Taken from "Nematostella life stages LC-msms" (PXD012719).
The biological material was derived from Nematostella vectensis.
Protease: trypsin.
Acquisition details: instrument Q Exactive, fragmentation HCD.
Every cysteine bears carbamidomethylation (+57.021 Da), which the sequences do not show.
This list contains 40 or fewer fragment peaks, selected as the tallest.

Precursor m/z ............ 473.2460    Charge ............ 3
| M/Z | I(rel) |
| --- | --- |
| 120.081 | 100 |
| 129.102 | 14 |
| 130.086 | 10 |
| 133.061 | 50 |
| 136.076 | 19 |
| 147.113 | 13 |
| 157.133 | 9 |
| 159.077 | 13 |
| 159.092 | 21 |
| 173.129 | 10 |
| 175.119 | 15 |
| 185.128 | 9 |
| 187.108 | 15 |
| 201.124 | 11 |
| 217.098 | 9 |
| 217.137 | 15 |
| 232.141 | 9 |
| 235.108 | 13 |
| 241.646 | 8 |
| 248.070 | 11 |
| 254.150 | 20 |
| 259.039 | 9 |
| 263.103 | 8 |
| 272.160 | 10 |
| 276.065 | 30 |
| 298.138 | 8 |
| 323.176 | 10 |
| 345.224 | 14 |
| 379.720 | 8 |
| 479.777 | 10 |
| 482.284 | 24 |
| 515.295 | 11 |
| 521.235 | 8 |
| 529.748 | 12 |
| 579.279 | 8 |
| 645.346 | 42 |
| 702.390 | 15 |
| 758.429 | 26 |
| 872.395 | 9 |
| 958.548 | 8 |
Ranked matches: {"DCLASLLYHIGR": "99%"}
Modifications: only the fixed ones; Chemical formula: C62H100N18O18S; Calculated mass: 1416.7184 Da; Precursor mass error: -1.5 ppm; Matched intensity: 42%; Backbone bonds with an ion: 9 of 11; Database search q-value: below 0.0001; From protein: DED domain-containing protein (NEMVEDRAFT_v1g215101, A7SNU7); Residues the ladder does not order: D1-C2, S5-L6
Labelled peaks: 645.35 = y5, 276.07 = b2, 758.43 = y6, 482.28 = y4, 254.15 = LAS-H2O internal, 136.08 = immonium Y, 175.12 = y1, 345.22 = y3, 248.07 = a2, 515.30 = y9++, 323.18 = y5++, 479.78 = y8++, 272.16 = LAS internal, 232.14 = y2, 958.55 = y8, 241.65 = y4++, 379.72 = y6++